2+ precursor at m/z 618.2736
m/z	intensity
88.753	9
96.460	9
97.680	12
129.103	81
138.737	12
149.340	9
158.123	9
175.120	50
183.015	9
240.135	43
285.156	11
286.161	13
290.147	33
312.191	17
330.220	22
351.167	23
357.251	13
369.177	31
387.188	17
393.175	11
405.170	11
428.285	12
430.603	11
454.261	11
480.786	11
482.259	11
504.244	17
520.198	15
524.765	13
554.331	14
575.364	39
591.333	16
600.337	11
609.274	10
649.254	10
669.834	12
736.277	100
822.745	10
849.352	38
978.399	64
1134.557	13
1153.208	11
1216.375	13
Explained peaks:
175.120: y(1)
290.147: y(2)
405.170: y(3)
520.198: y(4)
649.254: y(5)
736.277: y(6)
849.352: y(7)
978.399: y(8)
387.188: b(3)
240.135: b(2)-H2O
369.177: b(3)-H2O
482.259: b(4)-H2O
609.274: prec-H2O^2
Candidates, best first:
#1 EKEISEDDDR (99%)
Modified residues: none
Elemental formula: C48H78N14O24
Error: +1.1 ppm
Intensity explained: 48%
Bond coverage: 8 of 9
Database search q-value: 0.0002
Species: Enterobacter cloacae

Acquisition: The analysed material came from Enterobacter cloacae. The sample: strain: ATCC 23355; material: cell lysate; extract: streptavidin enrichment of click-labelled proteins. Protein digestion was performed with trypsin. MS used: Q Exactive Plus. Fragment peaks have been charge-reduced to 1+ wherever their charge could be determined.